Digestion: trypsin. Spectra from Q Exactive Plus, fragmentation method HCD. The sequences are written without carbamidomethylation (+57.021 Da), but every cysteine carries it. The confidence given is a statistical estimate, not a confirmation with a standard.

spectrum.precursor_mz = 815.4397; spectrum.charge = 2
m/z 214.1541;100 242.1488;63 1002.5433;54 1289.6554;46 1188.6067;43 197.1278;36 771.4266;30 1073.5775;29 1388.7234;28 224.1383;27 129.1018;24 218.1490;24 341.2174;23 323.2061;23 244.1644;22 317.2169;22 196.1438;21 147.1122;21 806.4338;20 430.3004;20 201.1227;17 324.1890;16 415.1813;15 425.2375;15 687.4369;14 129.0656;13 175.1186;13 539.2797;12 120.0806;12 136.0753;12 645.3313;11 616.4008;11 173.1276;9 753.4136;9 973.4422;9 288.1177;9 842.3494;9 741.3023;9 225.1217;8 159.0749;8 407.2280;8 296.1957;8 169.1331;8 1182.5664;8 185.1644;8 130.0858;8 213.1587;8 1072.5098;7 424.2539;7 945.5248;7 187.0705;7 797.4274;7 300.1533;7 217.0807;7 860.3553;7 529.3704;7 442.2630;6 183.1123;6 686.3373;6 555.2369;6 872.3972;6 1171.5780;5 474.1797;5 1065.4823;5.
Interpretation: QIVTN(+0.98)AGEEASVIVAK - confident
Mods: deamidation on N5
Formula: C70H120N18O26
Theoretical neutral mass: 1628.8621 Da
Precursor error: +1.7 ppm
Matched intensity: 73%
Residues the ladder does not order: Q1-I2
Explained peaks: 147.11 -> y1; 218.15 -> y2; 317.22 -> y3; 430.30 -> y4; 529.37 -> y5; 616.40 -> y6; 687.44 -> y7; 945.52 -> y9; 1002.54 -> y10; 1073.58 -> y11; 1188.61 -> y12; 1289.66 -> y13; 645.33 -> y13^2+; 1388.72 -> y14; 242.15 -> b2; 341.22 -> b3; 442.26 -> b4; 129.10 -> y1-H2O; 130.09 -> y1-NH3; 201.12 -> y2-NH3; 1171.58 -> y12-NH3; 224.14 -> b2-H2O; 225.12 -> b2-NH3; 323.21 -> b3-H2O; 324.19 -> b3-NH3; 424.25 -> b4-H2O; 425.24 -> b4-NH3; 539.28 -> b5-H2O; 1182.57 -> b12-H2O; 214.15 -> a2; 806.43 -> precursor-H2O^2+; 129.07 -> int AG; 159.07 -> int AS; 185.16 -> int IV-CO; 187.07 -> int N(+0.98)A; 213.16 -> int IV; 217.08 -> int TN(+0.98); 288.12 -> int TN(+0.98)A